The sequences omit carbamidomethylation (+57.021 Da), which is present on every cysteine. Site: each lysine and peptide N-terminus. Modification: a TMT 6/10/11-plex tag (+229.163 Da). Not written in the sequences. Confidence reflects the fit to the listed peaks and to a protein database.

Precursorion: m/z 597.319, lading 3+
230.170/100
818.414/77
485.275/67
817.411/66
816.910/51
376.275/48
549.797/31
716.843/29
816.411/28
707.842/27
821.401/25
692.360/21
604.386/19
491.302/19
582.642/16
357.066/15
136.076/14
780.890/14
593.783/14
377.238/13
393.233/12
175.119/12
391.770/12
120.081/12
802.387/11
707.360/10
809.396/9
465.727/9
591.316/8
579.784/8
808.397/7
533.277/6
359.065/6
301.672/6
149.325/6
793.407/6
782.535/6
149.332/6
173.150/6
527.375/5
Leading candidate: FWEEITELDK, carrying a sodium ion in place of a proton (+21.982 Da) at an undetermined site [strong]
From protein: Tryptophan synthase alpha chain (trpA, A0ABX6NH40) | Residues: 35-44 | Neutral mass: 1788.935 Da
Matched peaks: {"120.081": "imm F", "230.170": "whole tag", "376.275": "y1", "377.238": "b1", "485.275": "y6^2", "491.302": "y2", "549.797": "y7^2", "591.316": "parent-H2O^3", "604.386": "y3", "692.360": "b3", "707.360": "y9^2", "793.407": "a4", "821.401": "b4"}

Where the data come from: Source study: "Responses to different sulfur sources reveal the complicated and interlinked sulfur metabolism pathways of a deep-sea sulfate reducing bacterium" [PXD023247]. Origin (species): Oceanidesulfovibrio marinus. Sample conditions: run type: fraction series; strain: CS1; material: cells. Proteolytic enzyme: trypsin. Acquired on Q Exactive Plus with HCD.